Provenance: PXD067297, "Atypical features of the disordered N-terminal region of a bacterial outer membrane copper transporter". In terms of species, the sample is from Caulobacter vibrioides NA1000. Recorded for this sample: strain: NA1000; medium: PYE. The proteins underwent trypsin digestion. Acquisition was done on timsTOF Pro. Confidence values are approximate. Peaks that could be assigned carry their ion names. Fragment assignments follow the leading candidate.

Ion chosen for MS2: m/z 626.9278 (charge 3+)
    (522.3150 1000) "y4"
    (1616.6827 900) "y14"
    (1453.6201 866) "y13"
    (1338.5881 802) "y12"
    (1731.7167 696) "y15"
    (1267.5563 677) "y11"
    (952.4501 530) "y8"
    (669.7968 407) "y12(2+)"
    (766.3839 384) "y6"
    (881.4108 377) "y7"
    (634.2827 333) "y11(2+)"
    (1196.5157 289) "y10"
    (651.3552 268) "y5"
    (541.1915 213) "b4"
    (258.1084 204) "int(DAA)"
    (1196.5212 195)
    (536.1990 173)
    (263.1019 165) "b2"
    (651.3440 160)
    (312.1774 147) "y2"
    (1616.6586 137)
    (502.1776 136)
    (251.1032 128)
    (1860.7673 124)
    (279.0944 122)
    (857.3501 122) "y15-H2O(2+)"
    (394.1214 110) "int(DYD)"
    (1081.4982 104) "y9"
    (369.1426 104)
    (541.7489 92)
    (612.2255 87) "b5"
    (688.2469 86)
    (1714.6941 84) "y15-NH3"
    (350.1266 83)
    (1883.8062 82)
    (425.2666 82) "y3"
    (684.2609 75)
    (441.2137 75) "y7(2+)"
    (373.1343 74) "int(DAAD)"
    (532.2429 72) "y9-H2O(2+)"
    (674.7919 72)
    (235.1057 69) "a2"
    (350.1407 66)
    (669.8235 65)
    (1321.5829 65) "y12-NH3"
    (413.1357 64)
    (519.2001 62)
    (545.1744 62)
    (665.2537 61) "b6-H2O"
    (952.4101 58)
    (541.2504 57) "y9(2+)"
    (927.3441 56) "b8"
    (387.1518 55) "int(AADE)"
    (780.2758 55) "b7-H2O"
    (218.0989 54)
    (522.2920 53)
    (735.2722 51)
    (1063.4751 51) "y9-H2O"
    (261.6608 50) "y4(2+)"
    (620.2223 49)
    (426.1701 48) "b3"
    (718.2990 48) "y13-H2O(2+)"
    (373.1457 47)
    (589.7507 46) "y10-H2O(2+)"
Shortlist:
1) FDYDAADEADDEPLHR (secure, 99%)
Modified residues: none; Formula: C80H111N21O32; Calculated mass: 1877.7704 Da; Bond coverage: 14 of 15; Taxon: Caulobacter vibrioides; Neutral mass: 1877.762 Da